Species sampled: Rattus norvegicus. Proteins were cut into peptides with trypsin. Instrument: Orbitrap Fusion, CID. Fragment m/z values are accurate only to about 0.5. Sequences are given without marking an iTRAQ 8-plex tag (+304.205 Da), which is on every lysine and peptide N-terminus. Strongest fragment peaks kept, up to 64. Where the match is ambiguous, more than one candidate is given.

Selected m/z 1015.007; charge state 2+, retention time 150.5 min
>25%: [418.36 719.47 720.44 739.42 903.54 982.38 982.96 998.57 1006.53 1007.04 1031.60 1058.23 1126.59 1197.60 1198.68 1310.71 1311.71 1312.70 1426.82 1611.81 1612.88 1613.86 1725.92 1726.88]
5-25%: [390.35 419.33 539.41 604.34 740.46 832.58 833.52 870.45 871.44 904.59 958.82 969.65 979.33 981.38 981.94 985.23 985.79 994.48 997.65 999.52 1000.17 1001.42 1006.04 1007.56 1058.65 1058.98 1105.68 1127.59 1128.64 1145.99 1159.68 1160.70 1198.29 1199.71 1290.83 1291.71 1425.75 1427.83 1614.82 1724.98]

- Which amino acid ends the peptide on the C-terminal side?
  It is arginine (R).

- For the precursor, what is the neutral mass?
  2027.999 Da [(m/z − 1.00728) × 2].

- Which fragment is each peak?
  - 539.41: y4+
- 739.42: y6+
- 870.45: y7+
- 998.57: y8+
- 1126.59: y9+
- 1197.60: y10+
- 1310.71: y11+
- 1425.75: y12+
- 1611.81: y13+
- 418.36: b1+
- 604.34: b2+
- 719.47: b3+
- 832.58: b4+
- 903.54: b5+
- 1031.60: b6+
- 1159.68: b7+
- 1290.83: b8+
- 390.35: a1+
- 1006.04: precursor-H2O++
- 419.33: b1+ isotope
- 720.44: b3+ isotope
- 740.46: y6+ isotope
- 904.59: b5+ isotope
- 999.52: y8+ isotope
- 1127.59: y9+ isotope
- 1160.70: b7+ isotope
- 1291.71: b8+ isotope
- 1311.71: y11+ isotope
- 1426.82: y12+ isotope
- 1612.88: y13+ isotope

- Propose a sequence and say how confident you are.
  IWDLAQQMSLNSYR
Conf.: almost certain, 99%

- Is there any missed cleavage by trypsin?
  No, none.

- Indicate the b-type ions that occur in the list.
  b1, b2, b3, b4, b5, b6, b7 and b8.

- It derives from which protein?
  Methylosome protein WDR77 (Wdr77, Q4QR85), residues 151 to 164.

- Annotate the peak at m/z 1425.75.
  m/z 1425.75, ion y12+, the last 12 residues (DLAQQMSLNSYR), charge 1+.